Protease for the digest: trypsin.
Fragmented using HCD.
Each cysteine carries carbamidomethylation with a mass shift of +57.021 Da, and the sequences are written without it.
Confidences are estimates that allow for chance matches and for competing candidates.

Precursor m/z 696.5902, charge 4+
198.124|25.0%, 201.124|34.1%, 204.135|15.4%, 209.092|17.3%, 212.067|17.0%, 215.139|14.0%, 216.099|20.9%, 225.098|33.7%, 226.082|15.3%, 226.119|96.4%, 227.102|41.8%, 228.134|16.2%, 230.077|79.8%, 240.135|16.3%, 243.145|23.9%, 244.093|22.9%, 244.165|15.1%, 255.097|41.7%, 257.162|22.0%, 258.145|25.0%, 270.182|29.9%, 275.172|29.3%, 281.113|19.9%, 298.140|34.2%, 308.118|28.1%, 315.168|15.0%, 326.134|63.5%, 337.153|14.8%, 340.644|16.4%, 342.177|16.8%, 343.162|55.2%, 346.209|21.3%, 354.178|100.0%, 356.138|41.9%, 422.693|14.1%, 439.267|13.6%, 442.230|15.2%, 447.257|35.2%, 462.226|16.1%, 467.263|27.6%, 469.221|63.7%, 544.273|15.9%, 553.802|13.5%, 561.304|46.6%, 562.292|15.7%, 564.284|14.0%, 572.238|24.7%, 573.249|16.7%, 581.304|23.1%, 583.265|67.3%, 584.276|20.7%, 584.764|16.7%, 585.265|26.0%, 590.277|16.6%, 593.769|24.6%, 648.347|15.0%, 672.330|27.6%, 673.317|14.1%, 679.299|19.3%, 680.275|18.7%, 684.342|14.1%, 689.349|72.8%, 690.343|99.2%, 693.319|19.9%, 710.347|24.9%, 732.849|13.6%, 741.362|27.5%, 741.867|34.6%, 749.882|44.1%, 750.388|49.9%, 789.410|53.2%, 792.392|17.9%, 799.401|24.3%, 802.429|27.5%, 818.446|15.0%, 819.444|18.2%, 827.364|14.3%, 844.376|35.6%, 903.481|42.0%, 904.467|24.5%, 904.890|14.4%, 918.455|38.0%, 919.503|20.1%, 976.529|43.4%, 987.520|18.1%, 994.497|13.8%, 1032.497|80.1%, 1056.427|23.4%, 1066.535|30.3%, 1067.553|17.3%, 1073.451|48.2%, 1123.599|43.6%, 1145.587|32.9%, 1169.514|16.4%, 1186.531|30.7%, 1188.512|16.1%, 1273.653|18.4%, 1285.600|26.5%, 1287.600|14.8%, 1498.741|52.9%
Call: HSMLNNFNN(+0.98)IVPQQLNEVENTAQK
ID confidence: 55%
Other candidates: HSMLNNFN(+0.98)NIVPQQLNEVENTAQK, probability 45%
Identified fragments (best match): PQ-CO internal = 198.124 | NT internal = 216.099 | b2 = 225.098 | NE-H2O internal = 226.082 | PQ internal = 226.119 | LN internal = 228.134 | NN(+0.98) internal = 230.077 | NE internal = 244.093 | y2-H2O = 257.162 | y2-NH3 = 258.145 | y2 = 275.172 | b6-NH3++ = 340.644 | LNN internal = 342.177 | NN(+0.98)I internal = 343.162 | y3 = 346.209 | PQQ internal = 354.178 | b3 = 356.138 | b7++ = 422.693 | NN(+0.98)IV internal = 442.230 | y4 = 447.257 | PQQL internal = 467.263 | b4 = 469.221 | y5-NH3 = 544.273 | y5 = 561.304 | y10-H2O++ = 564.284 | PQQLN internal = 581.304 | b5 = 583.265 | b10-H2O++ = 584.764 | b10++ = 593.769 | y6-H2O = 672.330 | y6-NH3 = 673.317 | b6-H2O = 679.299 | b6-NH3 = 680.275 | y6 = 690.343 | PQQLNE internal = 710.347 | y13-NH3++ = 741.362 | y13-NH3++ isotope = 741.867 | y13++ = 749.882 | y13++ isotope = 750.388 | y7 = 789.410 | b7 = 844.376 | y16-H2O++ = 904.467 | y8 = 918.455 | y9 = 1032.497 | b9-NH3 = 1056.427 | b9 = 1073.451 | y10 = 1145.587 | b10-NH3 = 1169.514 | b10 = 1186.531 | y11 = 1273.653 | b11 = 1285.600 | y13 = 1498.741